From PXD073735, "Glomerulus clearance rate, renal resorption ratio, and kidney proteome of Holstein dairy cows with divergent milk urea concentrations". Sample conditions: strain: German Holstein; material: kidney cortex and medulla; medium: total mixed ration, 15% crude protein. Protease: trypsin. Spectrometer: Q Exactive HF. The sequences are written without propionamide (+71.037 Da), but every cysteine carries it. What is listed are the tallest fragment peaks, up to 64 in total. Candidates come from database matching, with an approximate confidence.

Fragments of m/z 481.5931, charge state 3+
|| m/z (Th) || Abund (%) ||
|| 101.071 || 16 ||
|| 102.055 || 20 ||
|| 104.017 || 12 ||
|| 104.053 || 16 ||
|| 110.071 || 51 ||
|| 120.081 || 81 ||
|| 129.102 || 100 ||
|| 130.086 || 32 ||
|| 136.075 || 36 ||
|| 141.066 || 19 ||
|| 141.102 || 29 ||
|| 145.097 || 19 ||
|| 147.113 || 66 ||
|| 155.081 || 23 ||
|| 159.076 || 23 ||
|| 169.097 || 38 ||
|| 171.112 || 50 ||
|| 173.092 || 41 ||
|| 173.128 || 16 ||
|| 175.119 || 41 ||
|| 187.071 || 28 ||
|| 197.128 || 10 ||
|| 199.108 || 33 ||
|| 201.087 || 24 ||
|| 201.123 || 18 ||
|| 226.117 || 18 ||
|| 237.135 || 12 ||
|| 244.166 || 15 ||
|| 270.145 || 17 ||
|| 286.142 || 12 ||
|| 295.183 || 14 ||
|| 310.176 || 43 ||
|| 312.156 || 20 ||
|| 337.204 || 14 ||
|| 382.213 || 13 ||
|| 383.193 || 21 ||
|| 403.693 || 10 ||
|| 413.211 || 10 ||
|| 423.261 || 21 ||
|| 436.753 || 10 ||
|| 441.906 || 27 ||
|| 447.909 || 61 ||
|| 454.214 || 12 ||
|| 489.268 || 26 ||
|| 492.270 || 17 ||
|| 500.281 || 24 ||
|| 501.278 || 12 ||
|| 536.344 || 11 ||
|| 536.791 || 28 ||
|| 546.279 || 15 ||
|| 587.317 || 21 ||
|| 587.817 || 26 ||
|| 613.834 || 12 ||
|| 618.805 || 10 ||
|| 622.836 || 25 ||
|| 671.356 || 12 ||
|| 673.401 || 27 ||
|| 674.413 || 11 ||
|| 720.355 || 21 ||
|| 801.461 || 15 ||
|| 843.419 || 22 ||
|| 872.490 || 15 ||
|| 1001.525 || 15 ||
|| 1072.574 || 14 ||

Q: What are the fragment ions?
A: 147.113: y_1, 310.176: y_2, 423.261: y_3, 536.344: y_4, 673.401: y_5, 337.204: y_5++, 801.461: y_6, 872.490: y_7, 436.753: y_7++, 501.278: y_8++, 1072.574: y_9, 536.791: y_9++, 587.317: y_10++, 622.836: y_11++, 671.356: y_12++, 447.909: y_12+++, 199.108: b_2, 270.145: b_3, 454.214: b_9++, 129.102: y_1-H2O, 130.086: y_1-NH3, 492.270: y_8-H2O++, 613.834: y_11-H2O++, 171.112: a_2, 101.071: imm(Q), 102.055: imm(E), 110.071: imm(H), 136.075: imm(Y), 587.817: y_10++ 13C

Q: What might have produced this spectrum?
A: TPATAEAQHIIYK, 0.99